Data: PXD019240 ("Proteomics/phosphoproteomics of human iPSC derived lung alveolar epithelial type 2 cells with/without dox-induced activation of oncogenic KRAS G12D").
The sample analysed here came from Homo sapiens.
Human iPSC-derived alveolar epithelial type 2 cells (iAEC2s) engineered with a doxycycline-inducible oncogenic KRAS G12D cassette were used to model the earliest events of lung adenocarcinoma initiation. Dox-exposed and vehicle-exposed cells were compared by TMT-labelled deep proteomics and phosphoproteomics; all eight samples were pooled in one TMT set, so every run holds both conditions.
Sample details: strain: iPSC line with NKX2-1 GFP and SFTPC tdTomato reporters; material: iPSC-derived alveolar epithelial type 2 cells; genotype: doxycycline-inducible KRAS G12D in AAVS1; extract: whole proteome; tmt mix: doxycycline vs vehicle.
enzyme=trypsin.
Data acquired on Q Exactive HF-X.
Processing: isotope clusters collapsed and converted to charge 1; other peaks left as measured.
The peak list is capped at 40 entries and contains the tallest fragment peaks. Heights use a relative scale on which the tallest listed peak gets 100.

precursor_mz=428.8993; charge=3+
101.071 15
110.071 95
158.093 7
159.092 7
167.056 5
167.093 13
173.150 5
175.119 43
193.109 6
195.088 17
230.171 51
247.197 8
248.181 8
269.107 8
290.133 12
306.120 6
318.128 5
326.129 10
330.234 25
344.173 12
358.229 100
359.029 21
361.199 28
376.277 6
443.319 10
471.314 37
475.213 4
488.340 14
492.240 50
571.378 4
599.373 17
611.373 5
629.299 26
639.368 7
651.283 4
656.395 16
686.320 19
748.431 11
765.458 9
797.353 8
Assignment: [TMT6plex]-QLQGHMWR
Match probability: 99%
Molecular formula: C54[13C]4H90N17[15N]O13S | Mass error: +0.1 ppm | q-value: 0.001 | Protein match: Enolase-phosphatase E1 (ENOPH1, Q9UHY7) | Neutral mass: 1283.676 Da
Ions assigned:
  358.229 b1
  110.071 immonium H
  230.171 intact tag
  492.240 y3
  175.119 y1
  471.314 b2
  361.199 y2
  629.299 y4
  330.234 a1
  686.320 y5
  599.373 b3
  195.088 internal-GH
  656.395 b4
  101.071 immonium Q
  167.093 internal-GH-CO
  290.133 internal-MW-CO
  344.173 y2-NH3
  443.319 a2
  326.129 internal-GHM
  797.353 y6-NH3
  269.107 internal-HM
  639.368 b4-NH3
  159.092 immonium W
  158.093 y1-NH3
  318.128 internal-MW
  571.378 a3
  475.213 y3-NH3